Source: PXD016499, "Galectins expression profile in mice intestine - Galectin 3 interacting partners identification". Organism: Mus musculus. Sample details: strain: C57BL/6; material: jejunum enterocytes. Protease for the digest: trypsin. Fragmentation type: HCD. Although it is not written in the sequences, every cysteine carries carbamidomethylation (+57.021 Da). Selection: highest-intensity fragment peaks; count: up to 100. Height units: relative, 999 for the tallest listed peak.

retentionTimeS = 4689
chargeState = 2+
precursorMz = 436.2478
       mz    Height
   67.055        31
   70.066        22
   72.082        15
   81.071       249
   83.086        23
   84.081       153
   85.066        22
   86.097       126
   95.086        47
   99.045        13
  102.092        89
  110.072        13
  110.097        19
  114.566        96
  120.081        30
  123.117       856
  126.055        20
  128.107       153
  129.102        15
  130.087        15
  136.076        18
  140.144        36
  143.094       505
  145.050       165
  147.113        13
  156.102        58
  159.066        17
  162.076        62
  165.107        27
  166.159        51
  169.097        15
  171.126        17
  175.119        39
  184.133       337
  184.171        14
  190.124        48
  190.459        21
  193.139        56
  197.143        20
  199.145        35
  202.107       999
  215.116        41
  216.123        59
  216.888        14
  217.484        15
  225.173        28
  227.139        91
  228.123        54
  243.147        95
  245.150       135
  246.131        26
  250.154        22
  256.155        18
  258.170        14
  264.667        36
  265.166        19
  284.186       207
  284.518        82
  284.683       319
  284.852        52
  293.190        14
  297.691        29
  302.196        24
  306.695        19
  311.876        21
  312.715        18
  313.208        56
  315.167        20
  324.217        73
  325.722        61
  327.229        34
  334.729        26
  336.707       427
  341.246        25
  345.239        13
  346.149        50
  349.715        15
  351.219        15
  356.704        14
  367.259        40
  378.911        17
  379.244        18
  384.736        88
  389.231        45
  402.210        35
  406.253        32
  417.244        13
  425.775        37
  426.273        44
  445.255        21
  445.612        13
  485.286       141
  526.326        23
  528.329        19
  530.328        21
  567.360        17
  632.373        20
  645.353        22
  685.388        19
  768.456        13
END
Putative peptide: (ac)-LADLIER
Match confidence: 20%
Could also be: (ac)-IADIIER (confidence 20%)
The sequence fits with Ile and with Leu.
Measured neutral mass: 870.481 Da
What each peak is (top candidate):
ion	m/z
y1	175.119
y3	417.244
y4	530.328
y5	645.353
b1	156.102
b2	227.139
a1	128.107
a2	199.145
L/I immonium	86.097